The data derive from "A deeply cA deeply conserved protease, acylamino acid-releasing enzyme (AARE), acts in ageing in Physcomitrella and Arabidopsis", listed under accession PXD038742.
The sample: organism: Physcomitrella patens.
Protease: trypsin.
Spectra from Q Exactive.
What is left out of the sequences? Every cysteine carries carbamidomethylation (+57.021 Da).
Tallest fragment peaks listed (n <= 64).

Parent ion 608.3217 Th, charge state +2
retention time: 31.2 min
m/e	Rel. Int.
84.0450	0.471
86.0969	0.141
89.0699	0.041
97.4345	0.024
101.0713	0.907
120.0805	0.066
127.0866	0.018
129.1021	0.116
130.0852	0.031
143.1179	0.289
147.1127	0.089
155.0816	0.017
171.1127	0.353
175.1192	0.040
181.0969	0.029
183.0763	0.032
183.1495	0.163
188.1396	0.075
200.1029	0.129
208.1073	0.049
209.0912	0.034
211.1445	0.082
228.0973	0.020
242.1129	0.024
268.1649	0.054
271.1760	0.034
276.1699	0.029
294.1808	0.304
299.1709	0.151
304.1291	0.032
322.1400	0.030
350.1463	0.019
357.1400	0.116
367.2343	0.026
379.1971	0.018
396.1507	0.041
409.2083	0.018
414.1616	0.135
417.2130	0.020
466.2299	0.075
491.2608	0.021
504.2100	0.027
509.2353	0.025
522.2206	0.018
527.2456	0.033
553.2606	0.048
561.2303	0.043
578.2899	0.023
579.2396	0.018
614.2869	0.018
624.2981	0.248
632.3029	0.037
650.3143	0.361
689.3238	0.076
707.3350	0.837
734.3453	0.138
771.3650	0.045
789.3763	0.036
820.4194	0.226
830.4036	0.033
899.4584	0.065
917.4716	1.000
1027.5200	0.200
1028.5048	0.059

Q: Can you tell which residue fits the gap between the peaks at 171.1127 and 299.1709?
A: The match is glutamine (Q): gap 128.0582, residue mass 128.0586.

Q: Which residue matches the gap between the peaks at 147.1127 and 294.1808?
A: Gap: 147.0681 | Match: phenylalanine (F) | Residue mass: 147.0684

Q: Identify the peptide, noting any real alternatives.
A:
#1 VAQPLGPSGDFK (confidence 99%)

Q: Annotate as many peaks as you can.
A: y9 (917.4716), imm Q (101.0713), y7 (707.3350), imm Q-NH3 (84.0450), y6 (650.3143), b2 (171.1127), y2 (294.1808), a2 (143.1179), y8 (820.4194), y10-H2O (1027.5200), internal PL-CO (183.1495), b3 (299.1709), imm L/I (86.0969), internal AQ (200.1029), y1-H2O (129.1021), internal PSGD (357.1400), y1 (147.1127), internal PL (211.1445), y7-H2O (689.3238), y4 (466.2299), imm F (120.0805), y9-H2O (899.4584), y10-NH3 (1028.5048), internal PLG (268.1649), y5 (553.2606), y6-H2O (632.3029), a3 (271.1760), y1-NH3 (130.0852), y2-H2O (276.1699), internal PSGDF (504.2100), internal GPS (242.1129), internal GP-CO (127.0866), y3 (409.2083), b4-NH3 (379.1971), internal GP (155.0816)